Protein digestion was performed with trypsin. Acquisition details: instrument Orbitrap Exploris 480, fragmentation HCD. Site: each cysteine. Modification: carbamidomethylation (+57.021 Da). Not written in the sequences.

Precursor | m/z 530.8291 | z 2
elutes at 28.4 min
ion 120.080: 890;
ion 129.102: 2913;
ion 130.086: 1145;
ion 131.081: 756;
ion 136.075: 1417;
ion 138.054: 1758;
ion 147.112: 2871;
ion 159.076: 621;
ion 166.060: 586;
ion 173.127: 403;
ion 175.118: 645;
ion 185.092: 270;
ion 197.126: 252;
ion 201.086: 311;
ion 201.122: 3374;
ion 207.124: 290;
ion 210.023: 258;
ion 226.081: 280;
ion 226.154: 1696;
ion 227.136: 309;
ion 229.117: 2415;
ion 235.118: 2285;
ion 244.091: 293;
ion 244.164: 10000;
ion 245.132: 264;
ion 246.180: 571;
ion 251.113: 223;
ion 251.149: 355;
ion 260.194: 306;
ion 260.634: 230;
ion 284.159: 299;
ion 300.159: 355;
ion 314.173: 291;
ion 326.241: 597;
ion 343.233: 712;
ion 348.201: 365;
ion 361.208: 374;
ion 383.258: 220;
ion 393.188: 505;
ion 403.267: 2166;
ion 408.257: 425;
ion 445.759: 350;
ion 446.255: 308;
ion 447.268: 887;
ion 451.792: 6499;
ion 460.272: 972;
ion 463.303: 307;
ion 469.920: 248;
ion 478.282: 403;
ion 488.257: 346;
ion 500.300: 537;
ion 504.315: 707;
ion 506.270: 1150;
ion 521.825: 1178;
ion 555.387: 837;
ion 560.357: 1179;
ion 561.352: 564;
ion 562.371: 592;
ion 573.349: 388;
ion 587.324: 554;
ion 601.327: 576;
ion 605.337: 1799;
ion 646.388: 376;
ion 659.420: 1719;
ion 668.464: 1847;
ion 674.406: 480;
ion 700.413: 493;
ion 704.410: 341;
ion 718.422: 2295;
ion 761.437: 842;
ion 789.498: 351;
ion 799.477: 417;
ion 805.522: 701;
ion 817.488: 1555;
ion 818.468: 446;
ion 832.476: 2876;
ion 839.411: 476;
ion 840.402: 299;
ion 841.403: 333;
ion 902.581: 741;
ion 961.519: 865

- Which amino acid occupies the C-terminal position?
  K, that is, lysine.

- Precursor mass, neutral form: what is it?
  That works out to 1059.644 Da: (m/z − 1.00728) × 2.

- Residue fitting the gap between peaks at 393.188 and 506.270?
  Spacing 113.082 -> leucine or isoleucine (L/I), residue mass 113.084.

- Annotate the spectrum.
  y1 +K 147.112; y2 +P 244.164; y3 +V 343.233; y5 +VI 555.387; y6 +L 668.464; y7 +H 805.522; y7 2+ 403.267; y8 +P 902.581; y8 2+ 451.792; b2 +AS 159.076; b4 +PH 393.188; b5 +L 506.270; b6 +V 605.337; b7 +I 718.422; b8 +V 817.488; y1-H2O 129.102; y1-NH3 130.086; y2-H2O 226.154; y2-NH3 227.136; b5-H2O 488.257; b6-H2O 587.324; b7-H2O 700.413; b8-H2O 799.477; a2 131.081; a8 789.498; precursor-H2O 2+ 521.825; int SP 185.092; int VP 197.126; int PH-CO 207.124; int PH 235.118; int HL 251.149; int LVI 326.241; int PHL 348.201; int PHLV 447.268; int HLVI 463.303; int PHLVI 560.357; int PHLVIV 659.420

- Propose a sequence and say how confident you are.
  ASPHLVIVPK
Chance of being right: 99%

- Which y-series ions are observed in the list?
  y1, y2, y3, y5, y6, y7 and y8.

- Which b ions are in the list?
  b2, b4, b5, b6, b7 and b8.

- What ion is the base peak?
  m/z 244.164 represents y2, namely the last 2 residues (PK), charge 1+.

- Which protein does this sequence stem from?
  Chromatin-remodeling complex ATPase chain isw-1 (isw-1, P41877), residues 181 to 190.